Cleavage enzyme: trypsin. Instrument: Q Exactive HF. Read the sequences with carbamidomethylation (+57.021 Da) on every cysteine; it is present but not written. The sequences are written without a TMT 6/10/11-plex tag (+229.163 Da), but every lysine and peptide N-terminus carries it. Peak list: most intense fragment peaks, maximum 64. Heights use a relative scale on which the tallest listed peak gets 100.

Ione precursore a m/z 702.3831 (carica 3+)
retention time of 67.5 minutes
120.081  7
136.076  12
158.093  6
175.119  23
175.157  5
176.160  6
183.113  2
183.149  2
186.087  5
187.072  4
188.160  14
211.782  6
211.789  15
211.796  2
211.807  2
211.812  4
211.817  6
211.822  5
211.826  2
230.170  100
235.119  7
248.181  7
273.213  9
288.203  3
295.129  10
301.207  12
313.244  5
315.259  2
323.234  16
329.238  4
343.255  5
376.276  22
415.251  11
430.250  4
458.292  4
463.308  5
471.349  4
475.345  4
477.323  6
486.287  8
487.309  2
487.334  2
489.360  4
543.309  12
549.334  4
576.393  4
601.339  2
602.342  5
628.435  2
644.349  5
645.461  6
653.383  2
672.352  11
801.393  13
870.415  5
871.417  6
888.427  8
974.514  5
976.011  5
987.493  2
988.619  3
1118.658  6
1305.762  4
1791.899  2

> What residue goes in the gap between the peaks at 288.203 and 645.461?
Between the peaks lies a gap of 357.258, matching lysine (K) with a TMT 6/10/11-plex tag, for which the residue mass is 357.258.

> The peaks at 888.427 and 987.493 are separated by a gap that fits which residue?
The residue matching the gap of 99.066 is valine (V), residue mass 99.068.

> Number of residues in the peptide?
Its length is 15 residues.

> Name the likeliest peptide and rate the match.
ANAGEESVMNLDKLR (secure, 99%)

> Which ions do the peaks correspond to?
y1: 175.119
y2: 288.203
y3: 645.461
y3(2+): 323.234
y7: 1118.658
b1: 301.207
b2: 415.251
b3: 486.287
b4: 543.309
b5: 672.352
b6: 801.393
b7: 888.427
b8: 987.493
y1-17: 158.093
y3-17: 628.435
b7-18: 870.415
a1: 273.213
a3: 458.292
whole tag: 230.170
b7-18 13C: 871.417